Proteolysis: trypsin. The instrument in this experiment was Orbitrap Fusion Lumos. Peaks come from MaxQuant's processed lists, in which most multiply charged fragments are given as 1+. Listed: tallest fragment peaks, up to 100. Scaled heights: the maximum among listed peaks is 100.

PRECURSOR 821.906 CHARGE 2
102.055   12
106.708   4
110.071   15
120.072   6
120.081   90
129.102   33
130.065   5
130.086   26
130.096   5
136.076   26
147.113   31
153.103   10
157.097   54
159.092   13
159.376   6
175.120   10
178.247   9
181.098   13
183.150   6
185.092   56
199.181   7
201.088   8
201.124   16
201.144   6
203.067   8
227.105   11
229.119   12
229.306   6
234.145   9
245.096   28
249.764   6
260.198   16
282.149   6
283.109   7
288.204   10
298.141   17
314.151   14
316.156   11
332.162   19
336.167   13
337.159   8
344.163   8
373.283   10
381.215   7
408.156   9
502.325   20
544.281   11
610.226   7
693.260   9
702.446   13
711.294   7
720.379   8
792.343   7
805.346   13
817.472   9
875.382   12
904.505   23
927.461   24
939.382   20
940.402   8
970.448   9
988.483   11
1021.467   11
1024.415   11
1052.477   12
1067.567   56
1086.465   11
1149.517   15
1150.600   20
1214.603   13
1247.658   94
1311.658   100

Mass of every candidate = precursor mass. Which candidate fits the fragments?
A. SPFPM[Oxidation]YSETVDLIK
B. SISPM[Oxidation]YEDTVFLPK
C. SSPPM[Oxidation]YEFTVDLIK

Candidate A, SPFPM[Oxidation]YSETVDLIK. How many b and y ions match? 10 for A, 3 for B and 3 for C.

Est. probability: 99%
What each peak is:
1311.658 y11
1247.658 y11-CH4SO
120.081 F immonium
1067.567 y9
185.092 b2
157.097 a2
129.102 y1-H2O
147.113 y1
245.096 internal PM[Oxidation]
130.086 y1-NH3
136.076 Y immonium
904.505 y8
1150.600 y10-CH4SO
332.162 b3
260.198 y2
201.124 internal TV
314.151 b3-H2O
1214.603 y10
102.055 E immonium
229.119 internal DL
373.283 y3
817.472 y7